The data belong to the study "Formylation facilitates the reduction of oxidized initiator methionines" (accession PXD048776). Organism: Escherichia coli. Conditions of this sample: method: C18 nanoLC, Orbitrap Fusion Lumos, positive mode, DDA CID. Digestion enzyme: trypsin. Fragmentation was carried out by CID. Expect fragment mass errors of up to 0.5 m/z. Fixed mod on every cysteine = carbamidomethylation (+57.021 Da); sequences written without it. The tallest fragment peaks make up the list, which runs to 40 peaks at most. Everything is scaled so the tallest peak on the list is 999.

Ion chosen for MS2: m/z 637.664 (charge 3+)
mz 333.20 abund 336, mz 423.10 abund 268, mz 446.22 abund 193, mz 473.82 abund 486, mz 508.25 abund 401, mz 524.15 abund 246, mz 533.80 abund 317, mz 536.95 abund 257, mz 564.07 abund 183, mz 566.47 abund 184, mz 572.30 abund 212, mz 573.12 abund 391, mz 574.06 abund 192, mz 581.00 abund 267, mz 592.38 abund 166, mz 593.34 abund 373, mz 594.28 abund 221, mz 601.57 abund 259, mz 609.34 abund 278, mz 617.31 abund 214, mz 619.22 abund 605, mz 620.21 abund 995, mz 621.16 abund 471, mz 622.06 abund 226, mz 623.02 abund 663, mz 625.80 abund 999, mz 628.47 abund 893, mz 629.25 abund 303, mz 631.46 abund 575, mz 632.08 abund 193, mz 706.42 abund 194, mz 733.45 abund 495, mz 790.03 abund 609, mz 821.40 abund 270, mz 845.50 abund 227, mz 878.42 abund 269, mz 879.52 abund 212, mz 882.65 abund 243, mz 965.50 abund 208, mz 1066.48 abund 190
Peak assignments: {"y(3) +GEK": 333.20, "y(4) +I": 446.22, "y(5) +F": 593.34, "y(6) +L": 706.42, "y(7) +D": 821.40, "y(8) +G": 878.42, "y(9) +S": 965.50, "y(10) +T": 1066.48, "y(10)++": 533.80, "y(17)++": 882.65, "b(8)": 845.50, "b(9)++ +T": 473.82, "b(14)++": 733.45, "b(15)++ +I": 790.03, "b(10)-H2O++": 508.25, "b(11)-H2O++": 536.95}
Matches:
1. M(ox)IAGLETITSGDLFIGEK (99%)
Mods: oxidation on M1
Calculated mass: 1909.9707 Da
Intensity explained: 35%
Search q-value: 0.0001
Protein match: Maltose/maltodextrin import ATP-binding protein MalK (malK, P68188)
Residues: 48-65
Species: Escherichia coli